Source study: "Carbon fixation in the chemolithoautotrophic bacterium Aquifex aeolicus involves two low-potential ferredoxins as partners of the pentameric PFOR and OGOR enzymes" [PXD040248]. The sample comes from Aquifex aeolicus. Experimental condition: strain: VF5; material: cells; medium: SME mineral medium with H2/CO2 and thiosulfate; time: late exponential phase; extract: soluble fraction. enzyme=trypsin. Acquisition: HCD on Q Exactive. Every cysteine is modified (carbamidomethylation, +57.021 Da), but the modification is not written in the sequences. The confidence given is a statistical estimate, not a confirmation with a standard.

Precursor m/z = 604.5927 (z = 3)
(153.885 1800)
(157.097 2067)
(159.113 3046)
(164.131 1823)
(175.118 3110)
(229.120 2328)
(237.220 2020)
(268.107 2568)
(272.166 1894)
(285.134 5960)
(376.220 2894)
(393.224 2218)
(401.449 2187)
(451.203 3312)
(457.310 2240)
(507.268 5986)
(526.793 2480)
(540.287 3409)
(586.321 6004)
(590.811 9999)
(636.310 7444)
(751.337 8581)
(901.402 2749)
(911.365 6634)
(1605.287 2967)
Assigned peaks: {"175.118": "y1 +R", "393.224": "y3 +FA", "507.268": "y4 +N", "636.310": "y5 +E", "751.337": "y6 +D", "911.365": "y7 +C", "285.134": "b2 +FH", "901.402": "b7", "451.203": "b7++"}
Peptide matches: {"FHKEETECDENFAR": "99%"}
Mods: only the fixed ones
Calculated monoisotopic mass: 1810.7581 Da
Precursor error: -1.0 ppm
Intensity explained: 48%
Bond coverage: 7 of 13
Protein: Phosphoglycerate kinase (pgk, O66519)
Protein positions: 120-133
Species: Aquifex aeolicus